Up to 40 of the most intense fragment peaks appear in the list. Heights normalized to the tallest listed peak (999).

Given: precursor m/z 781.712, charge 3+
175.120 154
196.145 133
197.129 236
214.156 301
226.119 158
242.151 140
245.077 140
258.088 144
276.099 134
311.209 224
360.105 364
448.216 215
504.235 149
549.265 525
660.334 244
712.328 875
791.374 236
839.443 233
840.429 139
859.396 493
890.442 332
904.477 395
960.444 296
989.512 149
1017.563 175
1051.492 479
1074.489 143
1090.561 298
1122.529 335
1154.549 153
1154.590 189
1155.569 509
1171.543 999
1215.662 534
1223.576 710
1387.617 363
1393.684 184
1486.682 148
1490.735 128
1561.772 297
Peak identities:
175.12: y1
448.22: y4
549.27: y5
712.33: y6
859.40: y7
960.44: y8
1074.49: y9
1171.54: y10
1387.62: y12
1486.68: y13
1051.49: y18 2+
242.15: b2
839.44: b7-H2O
840.43: b7-NH3
1154.59: b10-H2O
1155.57: b10-NH3
214.16: a2
First choice: QLLTTYHVTDPNTFYTGSER
Reliability: 99%
Modifications: none | Molecular formula: C104H155N27O35 | Calculated monoisotopic mass: 2342.1179 Da | Backbone bonds with an ion: 11 of 19 | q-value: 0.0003 | Species: Streptomyces rimosus

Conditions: Source organism: Streptomyces rimosus subsp. rimosus. The enzyme used for digestion was trypsin. MS instrument: Q Exactive HF. Fragments with a clear isotope pattern were recalculated as singly charged ions.